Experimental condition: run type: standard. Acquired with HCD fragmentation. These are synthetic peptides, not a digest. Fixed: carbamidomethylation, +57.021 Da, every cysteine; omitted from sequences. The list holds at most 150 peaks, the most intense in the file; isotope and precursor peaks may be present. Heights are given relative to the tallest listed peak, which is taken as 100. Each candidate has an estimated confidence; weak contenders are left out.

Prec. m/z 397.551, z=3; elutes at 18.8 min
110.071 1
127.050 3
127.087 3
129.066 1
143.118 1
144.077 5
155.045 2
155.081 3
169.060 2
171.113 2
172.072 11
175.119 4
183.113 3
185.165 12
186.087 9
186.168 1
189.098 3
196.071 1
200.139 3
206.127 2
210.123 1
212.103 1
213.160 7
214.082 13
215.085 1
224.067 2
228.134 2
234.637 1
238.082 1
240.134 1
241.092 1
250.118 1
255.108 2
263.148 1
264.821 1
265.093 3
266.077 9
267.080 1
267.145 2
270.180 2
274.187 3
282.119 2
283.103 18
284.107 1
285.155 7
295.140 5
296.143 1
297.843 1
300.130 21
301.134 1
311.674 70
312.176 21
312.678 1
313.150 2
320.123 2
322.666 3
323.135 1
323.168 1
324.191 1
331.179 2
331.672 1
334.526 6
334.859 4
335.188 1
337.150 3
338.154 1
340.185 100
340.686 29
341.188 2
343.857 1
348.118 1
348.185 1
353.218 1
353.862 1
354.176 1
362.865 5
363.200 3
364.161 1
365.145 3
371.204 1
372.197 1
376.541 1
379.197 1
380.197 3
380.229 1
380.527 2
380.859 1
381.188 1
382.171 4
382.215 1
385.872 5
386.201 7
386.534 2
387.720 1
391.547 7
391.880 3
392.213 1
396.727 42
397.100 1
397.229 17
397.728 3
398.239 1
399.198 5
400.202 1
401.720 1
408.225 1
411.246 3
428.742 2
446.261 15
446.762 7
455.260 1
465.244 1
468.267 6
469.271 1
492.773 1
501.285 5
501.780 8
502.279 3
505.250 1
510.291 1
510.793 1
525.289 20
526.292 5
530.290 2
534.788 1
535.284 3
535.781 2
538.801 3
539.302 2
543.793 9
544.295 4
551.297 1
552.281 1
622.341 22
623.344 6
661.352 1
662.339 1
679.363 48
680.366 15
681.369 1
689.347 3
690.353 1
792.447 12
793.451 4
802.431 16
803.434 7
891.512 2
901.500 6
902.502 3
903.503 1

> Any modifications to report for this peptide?
None to report.

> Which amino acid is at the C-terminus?
Arginine, i.e. R.

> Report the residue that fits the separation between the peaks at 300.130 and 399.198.
The peaks are 99.068 apart, matching valine (V) with residue mass 99.068.

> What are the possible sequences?
NGQVLGPGGHVR
Reliability: firm, 99%
Runners-up: none in contention

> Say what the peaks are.
340.185 [y7++], 311.674 [y6++], 679.363 [y7+], 340.686 [y7++ iso1], 622.341 [y6+], 312.176 [y6++ iso1], 300.130 [b3+], 525.289 [y5+], 283.103 [b3-NH3+], 446.261 [y9++], 680.366 [y7+ iso1], 792.447 [y8+], 185.165 [internal VL-CO], 172.072 [b2+], 186.087 [internal GQ], 501.780 [y10-NH3++], 446.762 [y9++ iso1], 391.547 [p-H2O+++], 285.155 [internal GQV], 213.160 [internal VL], 623.344 [y6+ iso1], 468.267 [y4+], 399.198 [b4+], 526.292 [y5+ iso1], 144.077 [a2+], 382.171 [b4-NH3+], 793.451 [y8+ iso1], 175.119 [y1+], 127.087 [internal GP-CO], 391.880 [p-H2O+++ iso1], 411.246 [y3+], 274.187 [y2+], 200.139 [internal QV-CO], 538.801 [y11++], 502.279 [y10-NH3++ iso1], 155.081 [internal GP], 171.113 [internal LG], 341.188 [y7++ iso2], 228.134 [internal QV], 282.119 [b3-H2O+], 270.180 [internal VLG], 539.302 [y11++ iso1], 530.290 [y11-NH3++], 155.045 [b2-NH3+], 206.127 [y3++], 891.512 [y9+], 381.188 [b4-H2O+], 284.107 [b3-NH3+ iso1], 263.148 [y5++], 312.678 [y6++ iso2], 551.297 [b6-H2O+], 301.134 [b3+ iso1], 510.291 [y10++], 469.271 [y4+ iso1], 681.369 [y7+ iso2], 234.637 [y4++], 662.339 [y7-NH3+], 392.213 [p-H2O+++ iso2], 186.168 [internal VL-CO iso1], 110.071 [H immonium], 400.202 [b4+ iso1], 297.843 [y9+++], 212.103 [internal GPG], 510.793 [y10++ iso1], 398.239 [internal GQVL], 552.281 [b6-NH3+], 371.204 [a4+], 143.118 [internal LG-CO], 331.672 [y7-NH3++]